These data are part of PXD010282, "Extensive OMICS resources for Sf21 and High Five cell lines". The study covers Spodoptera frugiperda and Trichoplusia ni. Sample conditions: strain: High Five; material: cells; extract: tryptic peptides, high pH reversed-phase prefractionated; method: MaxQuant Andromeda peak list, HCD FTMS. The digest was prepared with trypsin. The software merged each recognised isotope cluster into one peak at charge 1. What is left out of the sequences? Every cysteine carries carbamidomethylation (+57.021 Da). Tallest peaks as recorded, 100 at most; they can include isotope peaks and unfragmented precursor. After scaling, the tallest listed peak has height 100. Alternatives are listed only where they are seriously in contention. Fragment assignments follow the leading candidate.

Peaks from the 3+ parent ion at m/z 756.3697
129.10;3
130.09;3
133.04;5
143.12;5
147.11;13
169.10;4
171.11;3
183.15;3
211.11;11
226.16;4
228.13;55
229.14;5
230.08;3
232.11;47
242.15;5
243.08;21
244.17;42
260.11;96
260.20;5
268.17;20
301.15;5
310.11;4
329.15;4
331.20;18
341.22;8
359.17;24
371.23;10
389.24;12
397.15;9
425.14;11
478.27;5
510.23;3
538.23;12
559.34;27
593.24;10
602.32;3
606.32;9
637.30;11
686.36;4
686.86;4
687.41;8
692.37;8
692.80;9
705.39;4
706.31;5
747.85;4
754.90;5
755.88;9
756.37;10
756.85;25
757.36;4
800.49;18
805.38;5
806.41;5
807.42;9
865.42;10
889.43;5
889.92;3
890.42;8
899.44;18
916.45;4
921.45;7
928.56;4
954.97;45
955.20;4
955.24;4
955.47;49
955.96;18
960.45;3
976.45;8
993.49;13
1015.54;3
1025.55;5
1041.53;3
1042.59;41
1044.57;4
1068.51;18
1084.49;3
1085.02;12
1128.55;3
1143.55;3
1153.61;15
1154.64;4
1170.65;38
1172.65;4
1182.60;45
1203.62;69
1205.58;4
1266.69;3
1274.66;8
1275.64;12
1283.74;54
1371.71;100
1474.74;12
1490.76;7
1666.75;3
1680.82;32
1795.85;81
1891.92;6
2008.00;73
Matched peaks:
* 147.11 = y1
* 244.17 = y2
* 331.20 = y3
* 478.27 = y4
* 606.32 = y5
* 705.39 = y6
* 865.42 = y7
* 993.49 = y8
* 1203.62 = y10
* 602.32 = y10²⁺
* 1274.66 = y11
* 1371.71 = y12
* 686.36 = y12²⁺
* 1680.82 = y15
* 1795.85 = y16
* 954.97 = y17²⁺
* 2008.00 = y18
* 260.11 = b2
* 359.17 = b3
* 129.10 = y1-H2O
* 130.09 = y1-NH3
* 226.16 = y2-H2O
* 976.45 = y8-NH3
* 1490.76 = y13-H2O
* 889.43 = y16-H2O²⁺
* 1891.92 = y17-NH3
* 1143.55 = b11-H2O
* 960.45 = b17-NH3²⁺
* 232.11 = a2
* 756.37 = prec³⁺
* 169.10 = int. PA
* 228.13 = int. VQ
* 242.15 = int. IQ
* 310.11 = int. GDH
* 425.14 = int. N(+0.98)GDH
* 133.04 = immonium C(cam)
* 229.14 = int. VQ iso1
* 955.47 = y17²⁺ iso1
Putative peptide: VCVLN(+0.98)GDHPAPIQCVQFSPK
Confidence: 98%
Mods: deamidation on N5 | Molecular formula: C99H155N27O30S2 | Calculated mass: 2266.0875 Da | Explained intensity: 57% | Bond coverage: 15 of 19 | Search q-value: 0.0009 | Protein: WD repeat-containing protein 82 (LOC113501566, A0A7E5WCY0) | Protein positions: 275-294 | Species: Trichoplusia ni | Order taken from the database: V1-C2, G6-H8, P11-I12